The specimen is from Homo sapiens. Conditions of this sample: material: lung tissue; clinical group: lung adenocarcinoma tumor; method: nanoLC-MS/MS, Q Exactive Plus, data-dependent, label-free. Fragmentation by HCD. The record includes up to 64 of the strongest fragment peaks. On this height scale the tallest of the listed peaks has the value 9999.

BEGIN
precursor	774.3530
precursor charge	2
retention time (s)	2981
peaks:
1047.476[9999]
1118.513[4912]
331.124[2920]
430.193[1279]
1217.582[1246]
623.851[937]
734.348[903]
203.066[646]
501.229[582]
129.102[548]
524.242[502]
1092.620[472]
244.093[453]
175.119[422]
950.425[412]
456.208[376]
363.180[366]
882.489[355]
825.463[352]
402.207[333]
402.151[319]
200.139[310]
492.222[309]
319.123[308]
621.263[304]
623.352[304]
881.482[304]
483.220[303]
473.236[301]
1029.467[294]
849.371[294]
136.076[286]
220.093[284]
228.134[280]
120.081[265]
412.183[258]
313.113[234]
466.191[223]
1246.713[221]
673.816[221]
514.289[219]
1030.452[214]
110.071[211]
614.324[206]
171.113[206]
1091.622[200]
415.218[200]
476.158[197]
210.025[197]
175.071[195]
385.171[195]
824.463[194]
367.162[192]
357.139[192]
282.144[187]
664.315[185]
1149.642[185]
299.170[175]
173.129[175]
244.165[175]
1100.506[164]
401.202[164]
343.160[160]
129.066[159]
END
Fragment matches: 175.119 [y_1 +R], 363.180 [y_3 +GM], 492.222 [y_4 +E], 621.263 [y_5 +E], 734.348 [y_6 +I], 849.371 [y_7 +D], 950.425 [y_8 +T], 1047.476 [y_9 +P], 524.242 [y_9++], 1118.513 [y_10 +A], 1217.582 [y_11 +V], 203.066 [b_2 +SD], 331.124 [b_3 +Q], 430.193 [b_4 +V], 501.229 [b_5 +A], 1029.467 [y_9-H2O], 1030.452 [y_9-NH3], 1100.506 [y_10-H2O], 664.315 [y_12-H2O++], 313.113 [b_3-H2O], 412.183 [b_4-H2O], 483.220 [b_5-H2O], 175.071 [a_2], 473.236 [a_5], 171.113 [int VA], 200.139 [int QV-CO], 228.134 [int QV], 244.093 [int DQ], 299.170 [int QVA], 343.160 [int DQV], 385.171 [int APTD]
Best hit: SDQVAPTDIEEGMR
ID confidence: 99%
Other candidates: none
Modified residues: none; Elemental formula: C62H102N18O26S; Calculated monoisotopic mass: 1546.6933 Da; Precursor mass error: -1.2 ppm; Cleavages seen: 11 of 13; Source protein: 26S proteasome regulatory subunit 7 (PSMC2, P35998); Taxon: Homo sapiens; Observed mass: 1546.691 Da; Order taken from the database: S1-D2, G12-M13